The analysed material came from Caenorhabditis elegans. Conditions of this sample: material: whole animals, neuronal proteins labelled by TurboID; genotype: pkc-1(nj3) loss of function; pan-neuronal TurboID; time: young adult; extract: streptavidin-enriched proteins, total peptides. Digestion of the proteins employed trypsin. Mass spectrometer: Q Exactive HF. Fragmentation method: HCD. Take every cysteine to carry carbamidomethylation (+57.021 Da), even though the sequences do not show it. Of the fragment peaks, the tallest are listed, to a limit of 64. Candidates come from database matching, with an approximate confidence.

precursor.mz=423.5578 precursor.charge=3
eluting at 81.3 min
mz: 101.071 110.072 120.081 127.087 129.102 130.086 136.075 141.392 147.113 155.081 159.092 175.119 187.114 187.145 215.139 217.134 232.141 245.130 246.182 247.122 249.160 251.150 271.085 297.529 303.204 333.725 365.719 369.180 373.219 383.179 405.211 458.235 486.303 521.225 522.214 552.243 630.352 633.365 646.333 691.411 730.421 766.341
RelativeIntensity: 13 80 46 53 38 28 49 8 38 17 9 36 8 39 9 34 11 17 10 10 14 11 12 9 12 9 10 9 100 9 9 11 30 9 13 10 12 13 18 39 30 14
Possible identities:
#1 QCIHPFIPTR | 0.99
Modified residues: only the fixed ones | Matched intensity: 51% | Bond coverage: 5 of 9 | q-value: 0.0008 | Organism: Caenorhabditis elegans | Residues the ladder does not order: Q1-H4, P8-T9
Annotation: 373.22 [y3]; 110.07 [immonium H]; 120.08 [immonium F]; 175.12 [y1]; 217.13 [internal-PF-CO]; 486.30 [y4]; 730.42 [y6]; 245.13 [internal-PF]; 766.34 [b6-NH3]; 101.07 [a1]; 633.37 [y5]; 522.21 [b4-NH3]; 271.09 [b2-H2O]; 251.15 [internal-IH]; 365.72 [y6(2+)]; 383.18 [b6-H2O(2+)]; 521.23 [b4-H2O]; 187.11 [y3(2+)]